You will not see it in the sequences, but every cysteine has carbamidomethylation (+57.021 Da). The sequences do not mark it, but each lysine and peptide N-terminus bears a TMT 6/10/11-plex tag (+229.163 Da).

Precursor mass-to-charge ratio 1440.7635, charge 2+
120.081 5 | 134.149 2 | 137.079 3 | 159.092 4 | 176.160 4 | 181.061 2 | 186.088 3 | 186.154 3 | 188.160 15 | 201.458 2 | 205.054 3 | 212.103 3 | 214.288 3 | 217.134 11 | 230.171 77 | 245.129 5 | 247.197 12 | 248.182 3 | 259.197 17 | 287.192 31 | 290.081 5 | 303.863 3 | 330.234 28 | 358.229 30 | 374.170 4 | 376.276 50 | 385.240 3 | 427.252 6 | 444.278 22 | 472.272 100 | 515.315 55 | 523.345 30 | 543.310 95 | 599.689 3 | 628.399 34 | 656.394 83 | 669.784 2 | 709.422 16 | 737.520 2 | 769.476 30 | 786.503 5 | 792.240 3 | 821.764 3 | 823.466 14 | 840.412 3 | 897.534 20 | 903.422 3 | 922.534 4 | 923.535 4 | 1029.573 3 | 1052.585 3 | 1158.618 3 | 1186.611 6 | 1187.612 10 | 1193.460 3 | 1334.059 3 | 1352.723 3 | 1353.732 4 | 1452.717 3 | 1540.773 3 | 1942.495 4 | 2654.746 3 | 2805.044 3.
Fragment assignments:
* 376.276 = y1 +K
* 523.345 = y2 +F
* 709.422 = y3 +W
* 823.466 = y4 +N
* 922.534 = y5 +V
* 1352.723 = y9
* 287.192 = b1 +G
* 358.229 = b2 +A
* 472.272 = b3 +N
* 543.310 = b4 +A
* 656.394 = b5 +L
* 769.476 = b6 +L
* 897.534 = b7 +Q
* 1186.611 = b9 +CE
* 259.197 = a1
* 330.234 = a2
* 444.278 = a3
* 515.315 = a4
* 628.399 = a5
* 1158.618 = a9
* 186.088 = internal-AN
* 217.134 = internal-PF-CO
* 245.129 = internal-PF
* 290.081 = internal-CE
* 374.170 = internal-PFE
* 120.081 = F immonium
* 159.092 = W immonium
* 230.171 = cleaved tag
* 923.535 = y5 M+1
* 1353.732 = y9 M+1
Proposed sequence: GANALLQCEIAGTGPFEVNWFK (confident)
Mods: only the fixed ones | Elemental formula: C126[13C]8H204N30[15N]2O36S | Theoretical neutral mass: 2879.5046 Da | Precursor error: +2.7 ppm | Bonds covered: 14 of 21 | Observed mass: 2879.512 Da | Order taken from the database: C8-E9, I10-T13, G14-E17

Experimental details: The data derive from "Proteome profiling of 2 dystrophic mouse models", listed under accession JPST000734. The sample derives from Mus musculus. Sample conditions: strain: C57BL/6 background; material: tibialis anterior muscle; health: mixed: healthy and Duchenne muscular dystrophy models; time: 80 weeks of age; multiplexed genotypes: wild type, mdx, mdx52 (3 mice each); fraction: IEF fraction 56. The proteins underwent trypsin digestion. Mass spectrometer Q Exactive, fragmentation HCD.